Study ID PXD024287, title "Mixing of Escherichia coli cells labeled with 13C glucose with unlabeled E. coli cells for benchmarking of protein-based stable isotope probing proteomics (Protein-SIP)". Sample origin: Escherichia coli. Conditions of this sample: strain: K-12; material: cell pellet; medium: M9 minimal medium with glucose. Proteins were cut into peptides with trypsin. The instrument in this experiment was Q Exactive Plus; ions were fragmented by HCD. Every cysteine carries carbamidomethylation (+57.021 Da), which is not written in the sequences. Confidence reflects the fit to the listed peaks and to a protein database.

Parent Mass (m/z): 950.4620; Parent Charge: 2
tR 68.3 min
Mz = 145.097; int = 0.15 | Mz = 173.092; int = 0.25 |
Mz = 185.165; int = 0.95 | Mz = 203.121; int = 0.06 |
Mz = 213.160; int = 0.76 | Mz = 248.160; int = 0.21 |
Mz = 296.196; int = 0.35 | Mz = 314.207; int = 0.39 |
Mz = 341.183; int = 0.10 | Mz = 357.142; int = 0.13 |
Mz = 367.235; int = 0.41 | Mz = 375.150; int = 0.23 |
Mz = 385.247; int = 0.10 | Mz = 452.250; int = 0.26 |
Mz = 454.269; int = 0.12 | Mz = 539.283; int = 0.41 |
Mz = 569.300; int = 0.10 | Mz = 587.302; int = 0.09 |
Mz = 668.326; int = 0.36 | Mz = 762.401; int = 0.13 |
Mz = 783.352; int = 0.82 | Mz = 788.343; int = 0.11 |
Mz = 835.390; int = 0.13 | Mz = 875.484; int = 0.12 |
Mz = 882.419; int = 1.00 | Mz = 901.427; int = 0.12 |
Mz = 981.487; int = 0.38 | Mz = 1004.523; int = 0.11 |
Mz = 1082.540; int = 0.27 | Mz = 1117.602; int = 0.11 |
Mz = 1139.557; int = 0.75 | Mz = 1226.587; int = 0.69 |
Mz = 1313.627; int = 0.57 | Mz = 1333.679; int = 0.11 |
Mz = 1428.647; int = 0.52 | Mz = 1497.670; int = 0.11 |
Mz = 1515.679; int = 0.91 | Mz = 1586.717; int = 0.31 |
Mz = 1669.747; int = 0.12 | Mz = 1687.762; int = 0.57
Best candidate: VITASDSSGTVVDESGFTK
Reliability: very high
Mods: none | Formula: C80H130N20O33 | Precursor mass error: -0.8 ppm | Share of listed intensity explained: 91% | Protein's organism: Escherichia coli | Neutral mass: 1898.909 Da
Fragment ions:
248.160: y2 +TK
452.250: y4 +GF
539.283: y5 +S
668.326: y6 +E
783.352: y7 +D
882.419: y8 +V
981.487: y9 +V
1082.540: y10 +T
1139.557: y11 +G
1226.587: y12 +S
1313.627: y13 +S
1428.647: y14 +D
1515.679: y15 +S
1586.717: y16 +A
1687.762: y17 +T
213.160: b2 +VI
314.207: b3 +T
385.247: b4 +A
587.302: b6 +SD
1497.670: y15-18
1669.747: y17-18
296.196: b3-18
367.235: b4-18
454.269: b5-18
901.427: b10-18
185.165: a2
145.097: int TA-28
173.092: int TA
375.150: int TASD